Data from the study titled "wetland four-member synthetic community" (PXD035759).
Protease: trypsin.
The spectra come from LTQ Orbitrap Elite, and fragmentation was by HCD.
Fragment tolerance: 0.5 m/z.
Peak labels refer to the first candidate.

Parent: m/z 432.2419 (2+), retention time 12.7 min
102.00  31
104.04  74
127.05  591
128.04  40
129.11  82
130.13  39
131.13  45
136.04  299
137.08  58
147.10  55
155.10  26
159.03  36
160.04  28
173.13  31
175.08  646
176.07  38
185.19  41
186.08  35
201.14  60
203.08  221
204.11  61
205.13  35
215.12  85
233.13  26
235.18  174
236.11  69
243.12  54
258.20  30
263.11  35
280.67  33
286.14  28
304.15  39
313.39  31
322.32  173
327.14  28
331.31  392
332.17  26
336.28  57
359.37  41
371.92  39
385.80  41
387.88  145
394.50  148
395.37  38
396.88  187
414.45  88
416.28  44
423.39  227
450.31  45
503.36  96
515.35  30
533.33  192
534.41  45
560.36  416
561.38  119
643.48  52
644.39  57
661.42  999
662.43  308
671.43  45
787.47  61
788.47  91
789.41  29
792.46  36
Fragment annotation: y1 +K = 147.10; y3 +IR = 416.28; y4 +S = 503.36; y5 +G = 560.36; y6 +T = 661.42; y6²⁺ = 331.31; y7 +M = 792.46; y7²⁺ = 396.88; b2 +AM = 203.08; b3 +T = 304.15; y1-H2O = 129.11; y6-H2O = 643.48; y6-NH3 = 644.39; y6-H2O²⁺ = 322.32; y7-H2O²⁺ = 387.88; b2-H2O = 185.19; a2 = 175.08; a6 = 533.33; prec-H2O²⁺ = 423.39; imm M = 104.04; y6 13C = 662.43
Peptide call: AMTGSIRK, 99%
PTMs: none | Calculated monoisotopic mass: 862.4695 Da | Mass error: -0.3 ppm | Backbone bonds with an ion: 6 of 7 | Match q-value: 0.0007 | Specificity: one end was not made by the enzyme | Residues whose order the peaks leave open: I6-R7